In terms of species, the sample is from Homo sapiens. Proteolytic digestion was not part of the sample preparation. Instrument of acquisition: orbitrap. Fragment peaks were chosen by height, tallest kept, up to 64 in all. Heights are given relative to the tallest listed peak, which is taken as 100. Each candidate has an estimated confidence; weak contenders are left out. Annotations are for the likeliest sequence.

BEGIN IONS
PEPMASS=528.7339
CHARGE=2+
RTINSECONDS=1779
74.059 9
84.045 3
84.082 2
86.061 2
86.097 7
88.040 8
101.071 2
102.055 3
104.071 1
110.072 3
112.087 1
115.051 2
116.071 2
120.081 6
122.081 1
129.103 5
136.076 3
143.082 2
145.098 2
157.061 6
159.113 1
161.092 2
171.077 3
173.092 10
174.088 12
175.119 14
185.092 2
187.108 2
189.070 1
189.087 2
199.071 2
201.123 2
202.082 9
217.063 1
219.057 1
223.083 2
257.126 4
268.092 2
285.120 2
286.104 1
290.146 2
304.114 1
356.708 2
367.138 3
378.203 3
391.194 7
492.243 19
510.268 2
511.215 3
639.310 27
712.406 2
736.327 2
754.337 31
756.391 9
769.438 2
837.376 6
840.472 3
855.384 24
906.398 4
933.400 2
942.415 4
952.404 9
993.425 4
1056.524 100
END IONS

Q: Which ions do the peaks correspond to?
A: {"imm(T)": 74.059, "imm(D)": 88.040, "imm(R-NH3)": 112.087, "imm(F)": 120.081, "a2": 174.088, "y1": 175.119, "b2": 202.082, "b3-H2O": 285.120, "b3-NH3": 286.104, "y2": 290.146, "int(STD)": 304.114, "y3": 391.194, "y4": 492.243, "y5": 639.310, "y6-H2O": 736.327, "y6": 754.337, "y7-H2O": 837.376, "y7": 855.384, "y8": 942.415}

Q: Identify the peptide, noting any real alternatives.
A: NSTDFTTDR (almost certain)

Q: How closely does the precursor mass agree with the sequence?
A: From the calculated m/z, 528.7333, an error of +1.2 ppm follows.

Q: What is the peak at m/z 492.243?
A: Peak m/z 492.243 -> y4: the last 4 residues (TTDR), charge 1+.

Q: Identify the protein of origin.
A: Claspin (CLSPN, Q9HAW4), residues 140 to 148.